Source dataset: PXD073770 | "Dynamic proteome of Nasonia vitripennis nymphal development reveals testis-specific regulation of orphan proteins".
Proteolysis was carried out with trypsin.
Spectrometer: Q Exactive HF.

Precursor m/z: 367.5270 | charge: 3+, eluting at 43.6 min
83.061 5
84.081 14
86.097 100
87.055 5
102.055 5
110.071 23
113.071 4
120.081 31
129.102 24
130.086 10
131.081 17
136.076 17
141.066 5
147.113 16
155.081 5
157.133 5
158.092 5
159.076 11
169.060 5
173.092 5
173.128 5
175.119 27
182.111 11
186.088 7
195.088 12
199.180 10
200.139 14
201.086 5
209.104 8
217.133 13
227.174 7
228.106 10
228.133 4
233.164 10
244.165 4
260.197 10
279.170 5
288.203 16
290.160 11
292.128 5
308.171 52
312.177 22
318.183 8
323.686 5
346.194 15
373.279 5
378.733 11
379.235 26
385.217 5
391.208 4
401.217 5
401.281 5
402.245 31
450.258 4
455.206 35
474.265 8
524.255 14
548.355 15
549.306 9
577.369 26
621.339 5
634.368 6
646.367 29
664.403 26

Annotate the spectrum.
{"86.097": "imm L/I", "87.055": "imm N", "110.071": "imm H", "120.081": "imm F", "158.092": "y1-NH3", "175.119": "y1", "195.088": "b2", "200.139": "internal NL-CO", "228.106": "b4++", "228.133": "internal NL", "288.203": "y2", "290.160": "b3-H2O", "308.171": "b3", "323.686": "y5++", "346.194": "precursor-CH4SO+++", "385.217": "y3-NH3", "391.208": "b4-CH4SO", "402.245": "y3", "455.206": "b4", "646.367": "y5"}

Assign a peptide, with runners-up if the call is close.
HGLM[Oxidation]PFNLR
ID confidence: 0.99

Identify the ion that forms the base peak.
m/z 86.097, ion imm L/I, the immonium ion of leucine or isoleucine.

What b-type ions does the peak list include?
b2, b3 and b4.

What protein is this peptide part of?
Peptidase M24 domain-containing protein (A0A7M7Q978), residues 271 to 279; number of other genes with the same peptide: 2.